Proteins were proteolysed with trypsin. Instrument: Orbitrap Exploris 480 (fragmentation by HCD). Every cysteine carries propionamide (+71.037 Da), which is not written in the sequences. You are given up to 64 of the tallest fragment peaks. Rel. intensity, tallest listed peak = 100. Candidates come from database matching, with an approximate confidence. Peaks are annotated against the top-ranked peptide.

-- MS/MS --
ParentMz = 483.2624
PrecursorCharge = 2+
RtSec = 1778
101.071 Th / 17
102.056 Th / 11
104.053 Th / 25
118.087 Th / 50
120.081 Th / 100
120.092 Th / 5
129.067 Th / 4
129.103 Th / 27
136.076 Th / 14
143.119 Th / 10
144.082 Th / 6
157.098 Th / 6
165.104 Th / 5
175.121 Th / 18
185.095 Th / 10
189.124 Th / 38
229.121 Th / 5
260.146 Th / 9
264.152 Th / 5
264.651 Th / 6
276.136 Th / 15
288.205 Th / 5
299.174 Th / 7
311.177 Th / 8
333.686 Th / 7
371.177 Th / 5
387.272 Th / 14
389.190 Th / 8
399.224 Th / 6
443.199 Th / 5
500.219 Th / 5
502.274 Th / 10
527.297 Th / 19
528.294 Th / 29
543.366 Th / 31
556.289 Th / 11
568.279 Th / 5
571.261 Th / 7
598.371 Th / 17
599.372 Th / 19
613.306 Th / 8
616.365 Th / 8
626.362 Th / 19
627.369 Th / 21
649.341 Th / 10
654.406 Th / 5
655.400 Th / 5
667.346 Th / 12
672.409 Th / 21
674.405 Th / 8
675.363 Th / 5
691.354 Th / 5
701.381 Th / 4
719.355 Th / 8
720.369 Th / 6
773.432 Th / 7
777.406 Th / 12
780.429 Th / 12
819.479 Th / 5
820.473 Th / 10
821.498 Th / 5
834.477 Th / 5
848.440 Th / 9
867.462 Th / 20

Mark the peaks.
* 118.087 = y1 +V
* 189.124 = y2 +A
* 834.477 = y7
* 260.146 = b2 +MK
* 389.190 = b3 +E
* 502.274 = b4 +L
* 649.341 = b5 +F
* 777.406 = b6 +Q
* 848.440 = b7 +A
* 299.174 = y3-H2O
* 371.177 = b3-H2O
* 101.071 = Imm-Q
* 102.056 = Imm-E
* 104.053 = Imm-M
* 120.081 = Imm-F

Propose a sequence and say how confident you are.
MKELFQAV
Posterior probability: 99%

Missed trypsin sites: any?
The number of missed sites is 1: after K2.

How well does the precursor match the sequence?
The error is +5.2 ppm relative to the theoretical m/z of 483.2599.